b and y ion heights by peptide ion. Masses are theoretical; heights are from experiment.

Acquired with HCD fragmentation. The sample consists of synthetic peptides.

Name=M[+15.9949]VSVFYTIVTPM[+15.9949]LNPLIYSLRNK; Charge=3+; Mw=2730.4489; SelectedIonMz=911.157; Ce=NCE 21
1076.595,999 y18++
1243.180,845 y21++
1150.130,816 y19++
887.998,810 y15++
247.111,588 b2+
995.064,557 y17++
787.940,549 y13++
838.464,492 y14++
944.540,450 y16++
580.280,283 b5+
957.475,233 b8+
433.212,205 b4+
1199.664,190 y20++
334.143,145 b3+
//

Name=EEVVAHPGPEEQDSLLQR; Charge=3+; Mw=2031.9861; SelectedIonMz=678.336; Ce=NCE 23
788.889,999 y14++
838.424,990 y15++
887.958,944 y16++
731.405,731 y6+
684.841,540 y12++
616.378,484 y5+
416.262,426 y3+
259.092,364 b2+
859.463,279 y7+
753.371,222 y13++
303.178,199 y2+
529.346,186 y4+
430.235,146 y7++
358.161,137 b3+
559.278,117 y9++
175.119,104 y1+
607.804,99 y10++
665.325,85 b6+
988.506,84 y8+
494.757,71 y8++
1368.675,49 y12+
952.479,46 y17++
457.229,40 b4+
366.206,37 y6++
308.692,34 y5++
458.730,32 b9++
709.315,31 b13++
587.772,28 b11++
752.831,24 b14++
916.452,23 b9+
1174.537,13 b11+
265.176,13 y4++
528.266,11 b5+
//

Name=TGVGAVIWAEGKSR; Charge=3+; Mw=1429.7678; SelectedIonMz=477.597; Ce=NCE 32
833.426,999 y7+
647.347,645 y6+
946.510,379 y8+
587.322,359 y11++
159.076,289 b2+
576.310,272 y5+
447.267,206 y4+
417.217,206 y7++
473.759,204 y8++
523.293,97 y9++
636.857,56 y12++
1045.579,55 y9+
665.367,49 y13++
558.812,47 y10++
258.145,44 b3+
175.119,43 y1+
262.151,41 y2+
324.177,32 y6++
386.203,31 b5+
1173.637,28 y11+
485.272,26 b6+
315.166,14 b4+
390.246,13 y3+
224.137,12 y4++
//

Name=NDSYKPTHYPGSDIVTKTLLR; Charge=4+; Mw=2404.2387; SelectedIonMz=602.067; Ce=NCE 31
650.385,999 y12++
731.477,314 y6+
502.335,212 y4+
230.077,175 b2+
472.217,173 b8++
830.546,171 y7+
433.926,146 y12+++
731.815,128 b13++
630.430,126 y5+
943.427,122 b8+
731.917,103 y13++
726.064,94 y19+++
600.000,84 y16+++
899.497,83 y16++
175.119,70 y1+
553.749,62 b9++
788.357,61 b14++
472.319,57 y8++
1106.490,51 b9+
642.698,49 y17+++
366.242,48 y6++
764.406,44 y20+++
806.368,44 b7+
1202.710,43 y11+
1299.763,41 y12+
573.348,41 y10++
697.053,37 y18+++
401.287,36 y3+
488.280,32 y13+++
317.109,31 b3+
415.777,29 y7++
943.630,29 y8+
533.967,26 y14+++
288.203,23 y2+
315.719,21 y5++
800.446,21 y14++
567.649,21 y15+++
1058.657,19 y9+
837.892,16 b15++
480.173,15 b4+
744.383,14 b20+++
963.544,13 y17++
630.786,12 b11++
//

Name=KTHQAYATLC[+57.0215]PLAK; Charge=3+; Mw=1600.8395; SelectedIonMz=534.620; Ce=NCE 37
428.287,999 y4+
588.317,498 y5+
218.150,342 y2+
802.449,243 y7+
701.401,222 y6+
566.305,213 b5+
147.113,205 y1+
873.486,181 y8+
283.656,171 b5++
248.137,143 b4++
365.188,111 b6++
331.234,94 y3+
729.368,88 b6+
800.405,83 b7+
400.706,80 b7++
495.267,63 b4+
451.230,54 b8++
901.453,53 b8+
294.662,32 y5++
230.150,28 b2+
1014.537,27 b9+
184.108,25 b3++
618.326,23 y11++
1036.550,21 y9+
507.772,17 b9++
587.787,11 b10++
1174.567,11 b10+
728.374,10 b13++
214.647,10 y4++
1107.587,9 y10+
//

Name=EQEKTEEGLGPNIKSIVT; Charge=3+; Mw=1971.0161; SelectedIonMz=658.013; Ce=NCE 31
120.066,999 y1+
219.134,448 y2+
820.910,336 b15++
436.266,335 y8++
871.525,201 y8+
877.452,181 b16++
928.546,164 y9+
931.400,155 b8+
547.345,136 y5+
258.108,124 b2+
1044.484,113 b9+
1101.506,87 b10+
874.379,82 b7+
926.986,60 b17++
713.346,55 b13++
616.294,54 b5+
464.777,52 y9++
660.429,52 y6+
774.472,50 y7+
745.336,49 b6+
387.151,48 b3+
1425.686,48 b13+
466.204,42 b8++
515.246,33 b4+
777.394,31 b14++
551.257,27 b10++
656.804,25 b12++
1312.602,24 b12+
522.746,20 b9++
857.965,19 y16++
793.443,14 y15++
419.250,11 y4+
//

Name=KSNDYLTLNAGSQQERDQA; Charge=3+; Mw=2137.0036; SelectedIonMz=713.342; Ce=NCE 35
746.343,999 y6+
822.399,880 b7+
1018.455,817 y9+
721.352,724 b6+
618.284,665 y5+
489.242,649 y4+
608.267,524 b5+
935.483,512 b8+
874.401,474 y7+
961.433,437 y8+
560.785,385 b10++
445.204,356 b4+
1089.492,285 y10+
1203.535,202 y11+
1049.526,196 b9+
411.703,160 b7++
1120.563,128 b10+
218.114,128 y2+
525.267,109 b9++
330.177,96 b3+
//

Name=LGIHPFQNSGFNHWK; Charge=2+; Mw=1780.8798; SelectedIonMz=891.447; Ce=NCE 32
1361.639,999 y11+
421.256,837 b4+
333.192,350 y2+
1312.643,286 b12+
470.251,196 y3+
725.355,149 b13++
749.852,129 y12++
681.323,125 y11++
1264.586,122 y10+
875.416,118 y7+
584.294,113 y4+
989.459,106 y8+
1117.517,82 y9+
788.384,76 y6+
793.436,73 b7+
1449.702,56 b13+
1051.532,52 b10+
518.309,46 b5+
907.478,43 b8+
818.394,38 b14++
147.113,38 y1+
665.377,36 b6+
994.510,28 b9+
632.797,28 y10++
731.362,26 y5+
834.905,26 y14++
1498.698,25 y12+
171.113,25 b2+
656.825,24 b12++
284.197,17 b3+
//

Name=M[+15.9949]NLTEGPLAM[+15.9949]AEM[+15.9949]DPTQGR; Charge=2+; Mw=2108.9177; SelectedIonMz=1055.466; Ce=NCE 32
558.299,999 y5+
262.086,484 b2+
375.170,469 b3+
1020.441,163 y9+
1505.672,154 y14+
1167.477,151 y10+
232.140,134 y2+
673.326,116 y6+
1238.514,108 y11+
476.217,104 b4+
1448.651,101 y13+
949.404,84 y8+
820.362,74 y7+
360.199,70 y3+
724.829,65 y13++
1735.763,63 y16+
1634.715,59 y15+
753.340,49 y14++
175.119,34 y1+
605.260,34 b5+
662.281,32 b6+
943.455,20 b9+
872.418,19 b8+
461.247,13 y4+
1351.598,12 y12+
868.385,9 y16++
759.334,6 b7+
//

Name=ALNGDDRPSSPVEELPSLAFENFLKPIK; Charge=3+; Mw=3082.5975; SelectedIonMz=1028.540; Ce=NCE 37
357.250,999 y3+
1467.671,952 b14+
1013.465,728 b10+
1503.857,648 y13+
485.345,511 y4+
742.348,489 b7+
185.128,430 b2+
1338.628,396 b13+
1580.755,341 b15+
1209.586,337 b12+
1135.651,322 y9+
147.113,282 y1+
1206.688,279 y10+
859.540,251 y7+
555.762,214 b11++
669.818,212 b13++
752.432,175 y13++
605.297,173 b12++
988.583,170 y8+
734.339,157 b14++
299.171,153 b3+
598.429,153 y5+
260.197,132 y2+
1406.804,119 y12+
745.497,106 y6+
926.433,104 b9+
507.236,83 b10++
1110.517,71 b11+
1319.772,66 y11+
703.906,49 y12++
//

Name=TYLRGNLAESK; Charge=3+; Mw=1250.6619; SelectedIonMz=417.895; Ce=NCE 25
494.283,999 y9++
575.814,379 y10++
234.145,145 y2+
434.225,66 y4+
265.118,59 b2+
437.741,49 y8++
705.368,37 b6+
147.113,30 y1+
363.187,23 y3+
547.309,14 y5+
818.452,14 b7+
409.730,12 b7++
718.373,11 y7+
353.188,9 b6++
889.489,8 b8+
274.158,4 y5++
591.325,3 b5+
378.202,3 b3+
267.655,2 b4++
661.352,2 y6+
217.616,2 y4++
//